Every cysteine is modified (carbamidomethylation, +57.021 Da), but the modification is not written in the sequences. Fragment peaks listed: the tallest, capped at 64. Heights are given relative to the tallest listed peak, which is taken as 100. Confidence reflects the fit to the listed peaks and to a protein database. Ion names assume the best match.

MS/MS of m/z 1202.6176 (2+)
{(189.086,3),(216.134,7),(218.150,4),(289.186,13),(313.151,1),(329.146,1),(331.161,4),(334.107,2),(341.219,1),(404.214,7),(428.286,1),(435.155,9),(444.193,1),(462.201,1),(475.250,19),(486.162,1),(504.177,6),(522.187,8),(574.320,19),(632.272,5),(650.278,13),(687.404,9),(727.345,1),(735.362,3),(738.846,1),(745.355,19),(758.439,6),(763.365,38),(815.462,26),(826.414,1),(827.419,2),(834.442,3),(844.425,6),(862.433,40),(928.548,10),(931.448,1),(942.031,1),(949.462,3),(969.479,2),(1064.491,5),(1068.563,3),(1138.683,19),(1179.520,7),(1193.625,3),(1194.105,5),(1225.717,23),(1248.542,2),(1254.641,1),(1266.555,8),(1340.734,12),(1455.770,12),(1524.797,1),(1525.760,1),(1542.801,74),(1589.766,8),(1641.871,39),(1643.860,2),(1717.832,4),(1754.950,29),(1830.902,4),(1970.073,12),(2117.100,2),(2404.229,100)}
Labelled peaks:
- 189.086: b2
- 216.134: int SK
- 218.150: y2
- 289.186: y3
- 313.151: int DSK-H2O
- 329.146: int ADAA
- 331.161: int DSK
- 334.107: int SMD
- 341.219: int GAIV
- 404.214: y4
- 428.286: int SKLV
- 435.155: b4
- 462.201: int MDSK
- 475.250: y5
- 504.177: b5-H2O
- 522.187: b5
- 574.320: y6
- 632.272: b6-H2O
- 650.278: b6
- 687.404: y7
- 738.846: b14++
- 745.355: b7-H2O
- 758.439: y8
- 763.365: b7
- 815.462: y9
- 834.442: a8
- 844.425: b8-H2O
- 862.433: b8
- 928.548: y10
- 931.448: b9-H2O
- 942.031: y19++
- 949.462: b9
- 1064.491: b10
- 1138.683: y12
- 1179.520: b11
- 1193.625: parent-H2O++
- 1194.105: parent-NH3++
- 1225.717: y13
- 1248.542: b12-H2O
- 1266.555: b12
- 1340.734: y14
- 1455.770: y15
- 1524.797: y16-H2O
- 1525.760: y16-NH3
- 1542.801: y16
- 1589.766: b15
- 1641.871: y17
- 1717.832: b17
- 1754.950: y18
- 1830.902: b18
- 1970.073: y20
- 2404.229: parent
Sequence: TSMDSKLVSDDSPLLGAIVADAAK (0.99)
Calculated monoisotopic mass: 2403.2203 Da | Precursor mass error: +0.1 ppm | Bonds covered: 19 of 23 | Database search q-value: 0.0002 | Protein: Archaeal thermosome (ths5, A0A060HJE7) | Protein positions: 164-187 | Precursor neutral mass: 2403.221 Da

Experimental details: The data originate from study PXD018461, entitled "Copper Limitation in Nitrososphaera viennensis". The sample was taken from Nitrososphaera viennensis EN76. Sample conditions: strain: EN76; material: cells; treatment: copper limitation (TETA chelator); time: 13 days; extract: TRIzol protein extract. The protein sample was treated with trypsin for digestion. Instrument = Q Exactive Plus. Fragment peaks have been charge-reduced to 1+ wherever their charge could be determined.